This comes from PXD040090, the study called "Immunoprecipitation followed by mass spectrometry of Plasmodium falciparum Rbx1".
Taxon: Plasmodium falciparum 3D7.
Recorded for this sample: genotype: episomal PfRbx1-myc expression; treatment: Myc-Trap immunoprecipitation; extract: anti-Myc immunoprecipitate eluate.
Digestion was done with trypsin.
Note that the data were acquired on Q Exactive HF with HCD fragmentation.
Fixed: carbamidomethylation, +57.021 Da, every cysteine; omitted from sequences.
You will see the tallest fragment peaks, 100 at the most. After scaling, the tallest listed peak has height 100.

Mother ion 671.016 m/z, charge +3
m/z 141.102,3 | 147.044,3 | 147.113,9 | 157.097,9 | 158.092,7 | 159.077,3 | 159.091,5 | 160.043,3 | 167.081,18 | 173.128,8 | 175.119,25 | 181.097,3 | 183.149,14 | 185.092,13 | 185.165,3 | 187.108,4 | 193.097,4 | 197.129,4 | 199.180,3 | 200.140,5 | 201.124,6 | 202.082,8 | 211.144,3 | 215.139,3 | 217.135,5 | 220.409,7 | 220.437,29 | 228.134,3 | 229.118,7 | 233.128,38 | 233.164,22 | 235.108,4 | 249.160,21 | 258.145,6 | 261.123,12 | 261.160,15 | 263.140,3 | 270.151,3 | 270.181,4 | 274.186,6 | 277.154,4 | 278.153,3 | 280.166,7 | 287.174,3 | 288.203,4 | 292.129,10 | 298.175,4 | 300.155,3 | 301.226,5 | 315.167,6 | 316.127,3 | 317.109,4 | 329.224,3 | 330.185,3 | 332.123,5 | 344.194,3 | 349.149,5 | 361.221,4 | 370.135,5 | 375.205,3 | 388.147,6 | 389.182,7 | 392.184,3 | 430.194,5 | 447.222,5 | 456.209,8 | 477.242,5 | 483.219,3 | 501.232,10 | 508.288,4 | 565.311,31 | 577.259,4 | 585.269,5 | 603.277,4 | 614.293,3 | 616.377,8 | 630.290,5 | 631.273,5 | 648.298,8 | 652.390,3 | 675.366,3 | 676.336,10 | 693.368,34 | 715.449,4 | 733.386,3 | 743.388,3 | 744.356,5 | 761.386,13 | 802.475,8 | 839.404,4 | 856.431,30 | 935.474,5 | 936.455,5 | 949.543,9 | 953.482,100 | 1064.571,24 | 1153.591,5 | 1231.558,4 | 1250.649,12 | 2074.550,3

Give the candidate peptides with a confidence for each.
1) FLADSNIPSIPYQGFSVR (confidence 0.99)

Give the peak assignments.
* 175.119 = y1
* 274.186 = y2
* 361.221 = y3
* 508.288 = y4
* 565.311 = y5
* 693.368 = y6
* 856.431 = y7
* 953.482 = y8
* 477.242 = y8++
* 1153.591 = y10
* 1250.649 = y11
* 261.160 = b2
* 447.222 = b4
* 648.298 = b6
* 761.386 = b7
* 158.092 = y1-NH3
* 344.194 = y3-NH3
* 675.366 = y6-H2O
* 676.336 = y6-NH3
* 839.404 = y7-NH3
* 935.474 = y8-H2O
* 936.455 = y8-NH3
* 630.290 = b6-H2O
* 631.273 = b6-NH3
* 744.356 = b7-NH3
* 233.164 = a2
* 733.386 = a7
* 157.097 = PS-CO internal
* 167.081 = PS-H2O internal
* 173.128 = SI-CO internal
* 183.149 = IP-CO internal
* 185.092 = PS internal
* 187.108 = SV internal
* 200.140 = NI-CO internal
* 201.124 = SI internal
* 202.082 = SN internal
* 211.144 = IP internal
* 228.134 = NI internal
* 233.128 = PY-CO internal
* 235.108 = FS internal
* 261.123 = PY internal
* 280.166 = IPS-H2O internal
* 292.129 = YQ internal
* 298.175 = IPS internal
* 300.155 = LAD internal
* 315.167 = SNI internal
* 317.109 = DSN internal
* 349.149 = YQG internal
* 388.147 = ADSN internal
* 389.182 = PYQ internal
* 430.194 = DSNI internal

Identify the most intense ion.
The ion at m/z 953.482 is y8, corresponding to the last 8 residues (PYQGFSVR), charge 1+.

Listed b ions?
b2, b4, b6 and b7.

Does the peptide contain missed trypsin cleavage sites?
No missed sites.